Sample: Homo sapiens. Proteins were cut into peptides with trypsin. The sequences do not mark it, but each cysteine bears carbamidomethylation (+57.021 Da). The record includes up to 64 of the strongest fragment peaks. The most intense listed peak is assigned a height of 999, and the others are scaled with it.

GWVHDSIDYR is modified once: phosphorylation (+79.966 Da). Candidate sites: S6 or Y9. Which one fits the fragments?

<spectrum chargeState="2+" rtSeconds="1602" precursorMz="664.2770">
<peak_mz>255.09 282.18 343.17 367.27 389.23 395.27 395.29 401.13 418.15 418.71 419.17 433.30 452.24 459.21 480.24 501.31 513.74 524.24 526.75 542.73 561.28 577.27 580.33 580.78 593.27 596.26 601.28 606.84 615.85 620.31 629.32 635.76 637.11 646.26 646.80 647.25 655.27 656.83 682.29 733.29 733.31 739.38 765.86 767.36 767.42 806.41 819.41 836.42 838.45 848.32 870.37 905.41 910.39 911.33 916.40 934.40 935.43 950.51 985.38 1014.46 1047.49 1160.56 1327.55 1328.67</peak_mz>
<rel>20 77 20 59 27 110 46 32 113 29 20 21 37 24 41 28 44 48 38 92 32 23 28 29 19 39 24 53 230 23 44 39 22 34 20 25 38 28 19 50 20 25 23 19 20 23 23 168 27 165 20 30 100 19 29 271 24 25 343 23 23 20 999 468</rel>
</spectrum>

Putting the modification on Y9 matches y2 at 418.15, y4 at 646.26 and b8 at 910.39; putting it on S6 does not. The site is Y9, that is, GWVHDSIDY[+79.9663]R.

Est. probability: 99%
Ion assignments: 418.15 [y2] | 646.26 [y4] | 733.29 [y5] | 848.32 [y6] | 985.38 [y7] | 542.73 [y8 2+] | 635.76 [y9 2+] | 343.17 [b3] | 480.24 [b4] | 682.29 [b6] | 910.39 [b8] | 401.13 [y2-NH3] | 452.24 [a4] | 655.27 [p-H2O 2+] | 1327.55 [p]